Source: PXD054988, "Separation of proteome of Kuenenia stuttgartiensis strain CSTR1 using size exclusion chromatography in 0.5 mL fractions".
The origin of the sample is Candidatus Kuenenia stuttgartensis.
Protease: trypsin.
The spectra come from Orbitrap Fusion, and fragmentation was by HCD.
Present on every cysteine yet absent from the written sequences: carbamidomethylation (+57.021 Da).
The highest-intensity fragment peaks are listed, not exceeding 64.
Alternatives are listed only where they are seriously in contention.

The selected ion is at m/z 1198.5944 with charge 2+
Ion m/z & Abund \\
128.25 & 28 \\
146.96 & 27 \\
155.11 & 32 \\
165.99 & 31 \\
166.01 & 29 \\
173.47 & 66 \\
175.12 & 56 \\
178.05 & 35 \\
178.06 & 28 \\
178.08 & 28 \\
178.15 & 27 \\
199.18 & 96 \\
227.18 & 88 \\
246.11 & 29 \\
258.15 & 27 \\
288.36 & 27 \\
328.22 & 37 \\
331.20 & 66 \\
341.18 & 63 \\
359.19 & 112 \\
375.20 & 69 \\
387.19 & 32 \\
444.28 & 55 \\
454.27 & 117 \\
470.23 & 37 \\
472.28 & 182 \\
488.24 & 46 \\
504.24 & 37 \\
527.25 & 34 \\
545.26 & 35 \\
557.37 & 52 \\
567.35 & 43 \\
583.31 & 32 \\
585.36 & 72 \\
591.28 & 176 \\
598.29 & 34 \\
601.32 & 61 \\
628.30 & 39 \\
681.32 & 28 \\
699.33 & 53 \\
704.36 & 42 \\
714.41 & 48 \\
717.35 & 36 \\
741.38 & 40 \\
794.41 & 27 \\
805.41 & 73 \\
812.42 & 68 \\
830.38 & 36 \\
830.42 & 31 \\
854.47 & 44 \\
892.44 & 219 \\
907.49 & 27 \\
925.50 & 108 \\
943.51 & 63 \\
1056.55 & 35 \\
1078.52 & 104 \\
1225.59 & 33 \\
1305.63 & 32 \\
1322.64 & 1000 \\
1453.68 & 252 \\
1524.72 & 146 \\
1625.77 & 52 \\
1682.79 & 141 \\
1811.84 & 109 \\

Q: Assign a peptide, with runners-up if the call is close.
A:
#1 IITSGIEGTAMPFWSTISEAER - 99%

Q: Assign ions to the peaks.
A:
* 1322.64 = y11
* 1453.68 = y12
* 892.44 = y8
* 472.28 = b5
* 591.28 = y5
* 1524.72 = y13
* 1682.79 = y15
* 454.27 = b5-H2O
* 359.19 = ITSG internal
* 1811.84 = y16
* 925.50 = b10-H2O
* 1078.52 = y9
* 199.18 = a2
* 227.18 = b2
* 805.41 = y7
* 585.36 = b6
* 375.20 = y3
* 943.51 = b10
* 175.12 = y1
* 444.28 = a5
* 1625.77 = y14
* 557.37 = a6
* 714.41 = b7
* 854.47 = b9-H2O
* 567.35 = b6-H2O
* 704.36 = y6
* 328.22 = b3
* 504.24 = y4
* 1056.55 = b11-H2O
* 1225.59 = y10
* 387.19 = SGIE internal
* 1305.63 = y11-NH3
* 246.11 = TSG internal
* 258.15 = SGI internal

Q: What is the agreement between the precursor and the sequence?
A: Using the theoretical m/z of 1198.5938, one obtains an error of +0.5 ppm.

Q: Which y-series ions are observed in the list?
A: y1, y3, y4, y5, y6, y7, y8, y9, y10, y11, y12, y13, y14, y15 and y16.

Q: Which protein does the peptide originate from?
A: Hypothetical (Diheme) protein (KsCSTR_07910, Q1PZE8, Kuenenia stuttgartiensis), residues 117 to 138; the same sequence is also encoded elsewhere (other genes: 1).